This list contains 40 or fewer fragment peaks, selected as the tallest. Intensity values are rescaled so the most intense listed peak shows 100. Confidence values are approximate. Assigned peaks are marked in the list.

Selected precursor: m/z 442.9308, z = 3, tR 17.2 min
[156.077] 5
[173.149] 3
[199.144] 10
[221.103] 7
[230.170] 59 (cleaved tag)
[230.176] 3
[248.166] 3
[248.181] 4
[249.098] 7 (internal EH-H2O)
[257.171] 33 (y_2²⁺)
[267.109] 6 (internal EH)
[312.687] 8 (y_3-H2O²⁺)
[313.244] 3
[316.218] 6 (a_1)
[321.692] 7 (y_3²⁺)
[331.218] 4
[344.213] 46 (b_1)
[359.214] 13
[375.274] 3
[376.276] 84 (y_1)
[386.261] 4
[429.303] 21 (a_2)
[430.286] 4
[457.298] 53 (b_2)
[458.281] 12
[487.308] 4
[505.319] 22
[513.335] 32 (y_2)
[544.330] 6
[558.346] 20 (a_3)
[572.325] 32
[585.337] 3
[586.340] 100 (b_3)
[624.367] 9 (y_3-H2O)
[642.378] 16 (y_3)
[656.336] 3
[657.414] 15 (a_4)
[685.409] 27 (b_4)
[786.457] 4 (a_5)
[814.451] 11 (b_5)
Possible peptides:
1. [+229.1629]-NLEVEHK[+229.1629], very strong, 99%
Mods: a TMT 6/10/11-plex tag on the N-terminus and a TMT 6/10/11-plex tag on K7 | Elemental formula: C53[13C]8H101N13[15N]2O17 | Calculated monoisotopic mass: 1325.7709 Da | From protein: Coiled coil domain containing 88A (Ccdc88a, A0ABK0LW68) | Species: Rattus norvegicus | Precursor neutral mass: 1325.771 Da | Stretches of unproven order: none

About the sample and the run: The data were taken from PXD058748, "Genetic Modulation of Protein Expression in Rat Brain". The sample comes from Rattus norvegicus. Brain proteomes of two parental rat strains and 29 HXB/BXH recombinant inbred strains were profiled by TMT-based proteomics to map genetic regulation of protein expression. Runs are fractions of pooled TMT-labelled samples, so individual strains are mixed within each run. Sample conditions: material: whole brain. Protease: trypsin. MS/MS on Orbitrap Fusion, fragmentation by HCD.